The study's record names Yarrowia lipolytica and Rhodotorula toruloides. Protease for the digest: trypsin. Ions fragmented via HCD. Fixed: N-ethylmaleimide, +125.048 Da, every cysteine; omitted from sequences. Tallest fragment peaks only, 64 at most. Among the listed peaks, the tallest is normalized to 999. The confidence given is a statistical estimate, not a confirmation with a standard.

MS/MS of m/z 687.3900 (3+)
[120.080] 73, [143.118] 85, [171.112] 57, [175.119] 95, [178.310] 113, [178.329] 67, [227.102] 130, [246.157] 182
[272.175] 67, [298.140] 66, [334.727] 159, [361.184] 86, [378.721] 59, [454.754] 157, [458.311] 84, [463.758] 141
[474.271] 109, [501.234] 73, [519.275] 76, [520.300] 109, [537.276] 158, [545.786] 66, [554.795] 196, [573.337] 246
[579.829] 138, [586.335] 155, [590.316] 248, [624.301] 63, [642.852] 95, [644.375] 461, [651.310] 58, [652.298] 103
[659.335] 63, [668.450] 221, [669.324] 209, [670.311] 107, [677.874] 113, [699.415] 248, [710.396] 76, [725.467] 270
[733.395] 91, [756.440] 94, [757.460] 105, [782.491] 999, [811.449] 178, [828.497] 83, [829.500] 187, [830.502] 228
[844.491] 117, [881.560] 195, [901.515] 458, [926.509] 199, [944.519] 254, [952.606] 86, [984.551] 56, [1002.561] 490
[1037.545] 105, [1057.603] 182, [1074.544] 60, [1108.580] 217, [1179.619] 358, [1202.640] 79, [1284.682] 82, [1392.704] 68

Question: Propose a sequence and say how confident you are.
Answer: GFIVGHVTPEAAVGGPIALVR, 0.98

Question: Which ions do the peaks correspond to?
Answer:
175.12	y1 +R
458.31	y4 +ALV
668.45	y6 +PI
334.73	y6 2+
725.47	y7 +G
782.49	y8 +G
881.56	y9 +V
952.61	y10 +A
474.27	b5
710.40	b7 +HV
811.45	b8 +T
454.75	b9 2+ +P
1037.55	b10 +E
519.28	b10 2+
1108.58	b11 +A
554.80	b11 2+
1179.62	b12 +A
590.32	b12 2+
545.79	b11-H2O 2+
298.14	internal PEA
120.08	Imm-F
Likely also present: RSTQLIGSTITGSLAVLDAR, charge 3, m/z 687.06; its peaks: y2 246.16, y3 361.18, y5 573.34, b5 586.34, y6 644.38, b6 699.42, b7 756.44, y7 757.46, y8 844.49, y9 901.52, b9 944.52, y10 1002.56, b10 1057.60